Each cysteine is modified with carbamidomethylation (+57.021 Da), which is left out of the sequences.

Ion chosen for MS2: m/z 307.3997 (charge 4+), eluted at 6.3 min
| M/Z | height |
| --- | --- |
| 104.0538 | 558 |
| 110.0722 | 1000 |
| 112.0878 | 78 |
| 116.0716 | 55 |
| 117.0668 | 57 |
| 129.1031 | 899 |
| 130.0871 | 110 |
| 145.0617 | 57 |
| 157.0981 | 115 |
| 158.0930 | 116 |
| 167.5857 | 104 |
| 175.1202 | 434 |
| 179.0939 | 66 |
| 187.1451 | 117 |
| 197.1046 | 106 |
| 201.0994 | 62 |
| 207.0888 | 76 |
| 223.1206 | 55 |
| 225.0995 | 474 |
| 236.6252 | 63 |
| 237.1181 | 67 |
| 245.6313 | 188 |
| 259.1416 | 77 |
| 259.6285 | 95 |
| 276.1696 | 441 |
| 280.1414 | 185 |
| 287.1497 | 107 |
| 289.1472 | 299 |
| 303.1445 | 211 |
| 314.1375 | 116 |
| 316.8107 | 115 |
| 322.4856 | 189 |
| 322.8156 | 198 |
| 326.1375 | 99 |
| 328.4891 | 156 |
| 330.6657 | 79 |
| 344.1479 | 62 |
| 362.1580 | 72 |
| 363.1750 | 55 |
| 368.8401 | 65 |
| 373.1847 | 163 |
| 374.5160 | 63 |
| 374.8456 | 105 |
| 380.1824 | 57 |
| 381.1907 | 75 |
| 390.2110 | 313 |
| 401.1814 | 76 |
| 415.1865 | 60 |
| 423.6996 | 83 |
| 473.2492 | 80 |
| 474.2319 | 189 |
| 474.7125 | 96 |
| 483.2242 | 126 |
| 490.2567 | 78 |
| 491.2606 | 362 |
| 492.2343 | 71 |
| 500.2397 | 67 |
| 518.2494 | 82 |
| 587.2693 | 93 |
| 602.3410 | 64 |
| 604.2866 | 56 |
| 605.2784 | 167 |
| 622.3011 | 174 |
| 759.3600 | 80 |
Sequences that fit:
#1 SGVHSHMTNTR - high
Elemental formula: C48H79N19O17S; Precursor error: +6.1 ppm; Intensity explained: 70%; Taxon: Homo sapiens
Marked peaks: Imm-H 110.0722 | int(GV-CO) 129.1031 | Imm-M 104.0538 | int(HS) 225.0995 | y2 276.1696 | y1 175.1202 | y4 491.2606 | y3 390.2110 | b6²⁺ 303.1445 | y4-NH3 474.2319 | y5 622.3011 | b6 605.2784 | y3-NH3 373.1847 | y8³⁺ 328.4891 | y8-H2O²⁺ 483.2242 | y1-NH3 158.0930 | int(GV) 157.0981 | int(HS-CO) 197.1046 | b6-H2O 587.2693 | y7²⁺ 423.6996 | y6 759.3600 | y4-H2O 473.2492 | Imm-R-NH3 112.0878 | y2-NH3 259.1416 | int(HS-H2O) 207.0888 | b4 381.1907 | int(HSH) 362.1580 | y8²⁺ 492.2343 | int(HSH-H2O) 344.1479 | y7-NH3²⁺ 415.1865 | a2 117.0668 | b2 145.0617 | y6²⁺ 380.1824 | y5-H2O 604.2866 | b4-H2O 363.1750

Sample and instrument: organism=Homo sapiens. Conditions of this sample: method: Q Exactive, LC-MS/MS. Enzyme used for proteolysis: trypsin. Fragmentation | HCD.